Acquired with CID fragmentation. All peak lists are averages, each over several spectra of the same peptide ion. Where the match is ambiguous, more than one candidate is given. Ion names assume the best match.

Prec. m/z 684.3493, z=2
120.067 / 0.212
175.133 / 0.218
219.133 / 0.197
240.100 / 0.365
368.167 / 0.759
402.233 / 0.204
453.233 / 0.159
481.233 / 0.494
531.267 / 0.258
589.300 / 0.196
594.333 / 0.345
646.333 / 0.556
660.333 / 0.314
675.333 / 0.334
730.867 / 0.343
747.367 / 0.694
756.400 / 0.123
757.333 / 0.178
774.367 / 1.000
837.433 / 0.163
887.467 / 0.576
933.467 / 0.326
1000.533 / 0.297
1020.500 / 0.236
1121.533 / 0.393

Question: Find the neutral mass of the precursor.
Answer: 1366.684 Da = 2 × (m/z − 1.00728).

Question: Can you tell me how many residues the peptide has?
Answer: It has 11 residues.

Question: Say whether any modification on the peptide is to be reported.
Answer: Yes. What should be reported: cyclisation to pyroglutamate on Q1.

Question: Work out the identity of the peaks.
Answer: 402.233 (y3), 660.333 (y5), 774.367 (y6), 887.467 (y7), 1000.533 (y8), 240.100 (b2), 368.167 (b3), 481.233 (b4), 594.333 (b5), 837.433 (b7), 757.333 (y6-NH3), 675.333 (p-H2O++)

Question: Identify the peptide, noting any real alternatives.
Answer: Q[Gln->pyro-Glu]QQLLNEENLR
Probability: 99%
Other contenders: none found